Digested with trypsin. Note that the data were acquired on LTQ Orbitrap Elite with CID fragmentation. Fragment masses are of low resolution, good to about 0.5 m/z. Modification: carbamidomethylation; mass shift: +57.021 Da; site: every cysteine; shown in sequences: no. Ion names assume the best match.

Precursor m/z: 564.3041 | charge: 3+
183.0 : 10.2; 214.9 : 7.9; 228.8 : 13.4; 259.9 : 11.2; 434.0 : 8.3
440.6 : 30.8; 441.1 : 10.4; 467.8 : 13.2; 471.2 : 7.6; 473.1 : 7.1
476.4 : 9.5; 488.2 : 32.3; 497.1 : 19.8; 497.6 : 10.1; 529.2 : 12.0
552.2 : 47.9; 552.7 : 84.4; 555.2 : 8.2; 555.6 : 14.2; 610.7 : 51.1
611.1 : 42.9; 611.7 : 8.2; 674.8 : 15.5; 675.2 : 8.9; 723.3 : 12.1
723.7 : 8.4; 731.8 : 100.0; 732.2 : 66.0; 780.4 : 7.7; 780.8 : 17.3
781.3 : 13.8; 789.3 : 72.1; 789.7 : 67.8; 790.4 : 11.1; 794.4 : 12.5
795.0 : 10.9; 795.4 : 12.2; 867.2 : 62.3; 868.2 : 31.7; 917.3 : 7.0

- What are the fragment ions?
  731.8  y13^2
789.3  y14^2
610.7  y11^2
440.6  y8^2
497.1  y9^2
674.8  y12^2
780.4  y14-H2O^2
471.2  b4
473.1  y4

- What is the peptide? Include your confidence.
  * IDNQVQIGHNVQIGR (confidence 99%)

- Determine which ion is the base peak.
  The m/z 731.8 peak is y13^2, meaning the last 13 residues (NQVQIGHNVQIGR), charge 2+.

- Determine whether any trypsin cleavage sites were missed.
  Count: 0.

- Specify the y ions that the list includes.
  y4, y8, y9, y11, y12, y13 and y14.